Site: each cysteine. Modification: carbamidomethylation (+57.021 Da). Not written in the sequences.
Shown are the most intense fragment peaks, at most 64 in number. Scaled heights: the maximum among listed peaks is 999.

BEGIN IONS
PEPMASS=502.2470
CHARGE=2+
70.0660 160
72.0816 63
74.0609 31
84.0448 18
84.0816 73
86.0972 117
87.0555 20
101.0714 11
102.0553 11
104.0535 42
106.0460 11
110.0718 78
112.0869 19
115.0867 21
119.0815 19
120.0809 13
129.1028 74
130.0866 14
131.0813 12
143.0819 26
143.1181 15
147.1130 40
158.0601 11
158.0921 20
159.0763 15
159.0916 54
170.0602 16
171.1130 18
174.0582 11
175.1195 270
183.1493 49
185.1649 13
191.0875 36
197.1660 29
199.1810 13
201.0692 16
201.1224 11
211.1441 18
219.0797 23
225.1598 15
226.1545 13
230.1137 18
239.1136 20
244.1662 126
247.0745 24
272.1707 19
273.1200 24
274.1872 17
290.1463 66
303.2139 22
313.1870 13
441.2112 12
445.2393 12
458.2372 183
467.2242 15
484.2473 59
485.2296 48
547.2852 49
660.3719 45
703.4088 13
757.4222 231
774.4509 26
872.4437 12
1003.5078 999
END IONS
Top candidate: MDPLDEKR [99%]
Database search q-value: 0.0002; Species: Streptomyces rimosus; Measured neutral mass: 1002.479 Da
Assigned peaks: 175.12 (y1), 757.42 (y6), 70.07 (imm(P)), 86.10 (imm(L/I)), 84.08 (imm(K-17)), 547.29 (y4), 660.37 (y5), 104.05 (imm(M)), 247.07 (b2), 219.08 (a2), 303.21 (y2), 158.09 (y1-17), 112.09 (imm(R-17)), 84.04 (imm(E-18)), 872.44 (y7), 102.06 (imm(E))

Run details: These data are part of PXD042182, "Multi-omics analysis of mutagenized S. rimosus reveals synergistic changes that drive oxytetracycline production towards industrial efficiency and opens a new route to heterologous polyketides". In terms of species, the sample is from Streptomyces rimosus subsp. rimosus. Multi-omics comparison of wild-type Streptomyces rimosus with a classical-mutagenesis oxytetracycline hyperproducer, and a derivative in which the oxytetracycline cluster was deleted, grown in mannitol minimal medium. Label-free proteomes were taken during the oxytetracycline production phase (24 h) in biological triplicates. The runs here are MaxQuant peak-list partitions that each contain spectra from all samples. Recorded for this sample: material: cells. Digestion protease: trypsin. MS/MS acquired on Q Exactive HF. The peak lists were processed by MaxQuant, which moves fragments of known charge to their 1+ m/z.